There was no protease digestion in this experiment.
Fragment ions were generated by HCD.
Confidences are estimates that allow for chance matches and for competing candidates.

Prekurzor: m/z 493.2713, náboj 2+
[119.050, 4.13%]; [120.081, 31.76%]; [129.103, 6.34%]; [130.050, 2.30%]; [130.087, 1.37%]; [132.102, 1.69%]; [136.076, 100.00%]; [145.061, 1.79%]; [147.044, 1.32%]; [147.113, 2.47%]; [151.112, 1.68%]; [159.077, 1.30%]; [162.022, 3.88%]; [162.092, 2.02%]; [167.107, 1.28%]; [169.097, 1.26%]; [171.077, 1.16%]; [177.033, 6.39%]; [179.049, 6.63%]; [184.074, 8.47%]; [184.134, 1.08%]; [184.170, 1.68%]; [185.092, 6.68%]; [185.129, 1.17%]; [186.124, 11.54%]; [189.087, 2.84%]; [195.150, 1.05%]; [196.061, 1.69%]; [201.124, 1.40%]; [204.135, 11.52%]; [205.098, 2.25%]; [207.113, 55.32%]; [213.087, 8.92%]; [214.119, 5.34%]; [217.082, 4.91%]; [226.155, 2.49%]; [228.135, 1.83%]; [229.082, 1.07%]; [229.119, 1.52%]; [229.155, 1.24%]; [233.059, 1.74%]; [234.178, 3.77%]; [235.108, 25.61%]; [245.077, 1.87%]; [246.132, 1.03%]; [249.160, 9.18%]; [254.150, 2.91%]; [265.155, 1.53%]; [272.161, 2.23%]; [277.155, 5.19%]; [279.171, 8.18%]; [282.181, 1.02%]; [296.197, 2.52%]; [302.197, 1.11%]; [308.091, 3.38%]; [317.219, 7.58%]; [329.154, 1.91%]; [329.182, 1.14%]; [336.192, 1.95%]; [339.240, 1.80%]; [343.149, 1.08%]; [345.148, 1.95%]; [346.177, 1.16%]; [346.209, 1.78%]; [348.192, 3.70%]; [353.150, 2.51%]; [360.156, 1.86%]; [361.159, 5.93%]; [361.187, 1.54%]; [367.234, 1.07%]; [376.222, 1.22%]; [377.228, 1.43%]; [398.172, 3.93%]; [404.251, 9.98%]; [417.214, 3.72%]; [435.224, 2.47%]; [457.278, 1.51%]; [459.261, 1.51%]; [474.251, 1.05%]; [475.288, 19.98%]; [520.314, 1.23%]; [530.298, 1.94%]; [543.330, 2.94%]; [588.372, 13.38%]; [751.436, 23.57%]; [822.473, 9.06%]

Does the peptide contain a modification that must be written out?
Negative.

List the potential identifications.
YAYLASLGK
Conf.: 99%
Other candidates: none in contention

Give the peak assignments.
129.103 y_1-H2O, 130.087 y_1-NH3, 136.076 imm. Y, 147.113 y_1, 159.077 int AS, 185.129 int LA, 186.124 y_2-H2O, 201.124 int SL, 204.135 y_2, 207.113 a_2, 235.108 b_2, 249.160 int YL-CO, 254.150 int LAS-H2O, 272.161 int LAS, 277.155 int YL, 317.219 y_3, 329.182 int ASLG, 348.192 int AYL, 376.222 y_7++, 398.172 b_3, 404.251 y_4, 435.224 int YLAS, 457.278 y_5-H2O, 475.288 y_5, 588.372 y_6, 751.436 y_7, 822.473 y_8